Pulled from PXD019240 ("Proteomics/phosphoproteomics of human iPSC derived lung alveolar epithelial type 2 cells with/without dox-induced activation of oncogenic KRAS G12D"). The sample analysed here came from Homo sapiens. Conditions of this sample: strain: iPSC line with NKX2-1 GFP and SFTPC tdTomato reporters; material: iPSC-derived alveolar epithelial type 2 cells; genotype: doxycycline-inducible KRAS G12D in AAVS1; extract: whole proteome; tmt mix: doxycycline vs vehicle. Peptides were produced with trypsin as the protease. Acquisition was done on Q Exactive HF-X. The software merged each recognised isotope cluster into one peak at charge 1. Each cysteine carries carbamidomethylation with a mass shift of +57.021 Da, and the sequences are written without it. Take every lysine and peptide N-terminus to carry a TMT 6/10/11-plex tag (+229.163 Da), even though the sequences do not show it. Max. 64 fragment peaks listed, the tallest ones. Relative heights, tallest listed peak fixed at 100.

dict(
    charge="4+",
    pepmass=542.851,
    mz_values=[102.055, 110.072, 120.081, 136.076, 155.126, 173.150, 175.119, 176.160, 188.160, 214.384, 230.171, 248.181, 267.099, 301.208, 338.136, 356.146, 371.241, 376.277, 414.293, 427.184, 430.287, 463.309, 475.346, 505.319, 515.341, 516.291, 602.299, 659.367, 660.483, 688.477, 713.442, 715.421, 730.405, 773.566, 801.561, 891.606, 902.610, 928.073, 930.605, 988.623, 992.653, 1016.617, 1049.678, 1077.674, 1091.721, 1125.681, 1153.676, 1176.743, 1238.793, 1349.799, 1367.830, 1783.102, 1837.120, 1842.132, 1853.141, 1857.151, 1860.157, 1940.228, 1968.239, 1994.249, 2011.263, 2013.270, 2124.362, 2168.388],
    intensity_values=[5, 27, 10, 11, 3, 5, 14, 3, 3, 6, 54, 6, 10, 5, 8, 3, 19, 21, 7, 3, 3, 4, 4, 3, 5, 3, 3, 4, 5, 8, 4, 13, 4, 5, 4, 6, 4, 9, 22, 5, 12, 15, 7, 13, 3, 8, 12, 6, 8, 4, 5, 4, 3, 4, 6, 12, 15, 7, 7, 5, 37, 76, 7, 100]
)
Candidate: TKIEFVTGTKK [near certain]
Elemental formula: C89[13C]16H178N18[15N]4O25 | Monoisotopic mass: 2167.3752 Da | Explained intensity: 41% | Bond coverage: 7 of 10 | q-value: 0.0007 | Species: Homo sapiens | Measured neutral mass: 2167.375 Da | Order taken from the database: T1-K2, G8-K10
Matched peaks: 102.055 is immonium E, 120.081 is immonium F, 230.171 is cleaved tag, 376.277 is y1, 660.483 is a2, 688.477 is b2, 773.566 is a3, 801.561 is b3, 891.606 is y4, 902.610 is a4, 930.605 is b4, 992.653 is y5, 1049.678 is a5, 1077.674 is b5, 1091.721 is y6, 1176.743 is b6, 1238.793 is y7, 1367.830 is y8, 2168.388 is prec